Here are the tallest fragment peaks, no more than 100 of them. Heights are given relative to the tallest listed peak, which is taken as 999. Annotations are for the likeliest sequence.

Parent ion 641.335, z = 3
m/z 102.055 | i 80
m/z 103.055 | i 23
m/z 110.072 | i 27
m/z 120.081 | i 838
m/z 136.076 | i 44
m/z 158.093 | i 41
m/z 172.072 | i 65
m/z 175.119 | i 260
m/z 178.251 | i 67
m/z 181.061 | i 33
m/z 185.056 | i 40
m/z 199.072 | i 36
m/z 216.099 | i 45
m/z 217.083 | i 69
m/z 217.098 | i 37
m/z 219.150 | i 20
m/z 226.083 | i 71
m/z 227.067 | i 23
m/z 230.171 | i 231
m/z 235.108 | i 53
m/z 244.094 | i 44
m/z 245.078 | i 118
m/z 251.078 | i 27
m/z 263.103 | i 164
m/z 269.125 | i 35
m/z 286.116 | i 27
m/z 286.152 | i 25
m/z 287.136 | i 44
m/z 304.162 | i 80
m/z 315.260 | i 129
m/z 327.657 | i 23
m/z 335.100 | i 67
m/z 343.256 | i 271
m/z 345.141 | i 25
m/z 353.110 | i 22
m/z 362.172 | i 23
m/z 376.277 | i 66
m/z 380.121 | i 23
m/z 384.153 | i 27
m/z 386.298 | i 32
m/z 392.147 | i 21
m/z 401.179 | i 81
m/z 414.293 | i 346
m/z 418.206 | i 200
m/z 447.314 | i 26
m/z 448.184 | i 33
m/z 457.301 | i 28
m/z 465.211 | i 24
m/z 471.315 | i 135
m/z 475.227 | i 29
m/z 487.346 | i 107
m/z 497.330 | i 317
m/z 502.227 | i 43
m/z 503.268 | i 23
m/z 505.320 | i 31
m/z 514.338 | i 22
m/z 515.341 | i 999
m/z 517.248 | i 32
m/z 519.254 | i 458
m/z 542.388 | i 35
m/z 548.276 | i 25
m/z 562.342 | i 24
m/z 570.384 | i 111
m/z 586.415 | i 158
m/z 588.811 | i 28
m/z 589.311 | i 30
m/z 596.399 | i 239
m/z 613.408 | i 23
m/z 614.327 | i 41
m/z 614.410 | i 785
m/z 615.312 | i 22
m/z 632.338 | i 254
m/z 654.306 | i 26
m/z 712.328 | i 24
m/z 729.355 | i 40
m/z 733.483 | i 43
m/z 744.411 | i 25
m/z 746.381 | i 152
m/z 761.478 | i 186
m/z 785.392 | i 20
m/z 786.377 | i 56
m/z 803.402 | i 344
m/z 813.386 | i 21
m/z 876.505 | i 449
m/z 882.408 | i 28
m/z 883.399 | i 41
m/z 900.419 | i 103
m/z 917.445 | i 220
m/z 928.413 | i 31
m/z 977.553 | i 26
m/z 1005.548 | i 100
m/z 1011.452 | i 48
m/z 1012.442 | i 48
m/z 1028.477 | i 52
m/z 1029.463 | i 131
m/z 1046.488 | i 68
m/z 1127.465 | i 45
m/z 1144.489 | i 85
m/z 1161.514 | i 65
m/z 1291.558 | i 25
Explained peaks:
- 175.119: y1+
- 304.162: y2+
- 418.206: y3+
- 519.254: y4+
- 632.338: y5+
- 746.381: y6+
- 803.402: y7+
- 917.445: y8+
- 1046.488: y9+
- 1161.514: y10+
- 343.256: b1+
- 414.293: b2+
- 515.341: b3+
- 614.410: b4+
- 761.478: b5+
- 876.505: b6+
- 1005.548: b7+
- 158.093: y1-NH3+
- 286.152: y2-H2O+
- 287.136: y2-NH3+
- 401.179: y3-NH3+
- 502.227: y4-NH3+
- 614.327: y5-H2O+
- 615.312: y5-NH3+
- 729.355: y6-NH3+
- 785.392: y7-H2O+
- 786.377: y7-NH3+
- 900.419: y8-NH3+
- 1028.477: y9-H2O+
- 1029.463: y9-NH3+
- 1144.489: y10-NH3+
- 1291.558: y11-NH3+
- 497.330: b3-H2O+
- 596.399: b4-H2O+
- 315.260: a1+
- 386.298: a2+
- 487.346: a3+
- 586.415: a4+
- 733.483: a5+
- 977.553: a7+
- 172.072: internal-NG
- 216.099: internal-TN
- 217.083: internal-DE-CO
- 226.083: internal-EN-H2O
- 227.067: internal-DE-H2O
- 235.108: internal-FD-CO
- 244.094: internal-EN
- 245.078: internal-DE
- 263.103: internal-FD
- 286.116: internal-NGN
- 345.141: internal-TNE
- 362.172: internal-VFD
- 392.147: internal-FDE
- 102.055: immonium E
- 120.081: immonium F
- 230.171: whole tag
Candidates, best first:
  [TMT6plex]-IATVFDENGNLTNER: near certain, 99%
PTMs: a TMT 6/10/11-plex tag on the N-terminus | Intensity explained: 85% | Bonds covered: 14 of 14 | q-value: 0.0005 | Protein match: NADPH-dependent FMN reductase (Dhaf_2303, B8FTA0)

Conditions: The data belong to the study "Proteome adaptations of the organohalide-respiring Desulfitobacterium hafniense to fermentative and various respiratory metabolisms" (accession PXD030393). Material from Desulfitobacterium hafniense DCB-2 was analysed. Recorded for this sample: strain: DCB-2; material: cells; extract: OFF-Gel peptide fraction; fraction: 01. Proteolysis: trypsin. The mass spectrometer used was Orbitrap Fusion Lumos, with HCD as the fragmentation method.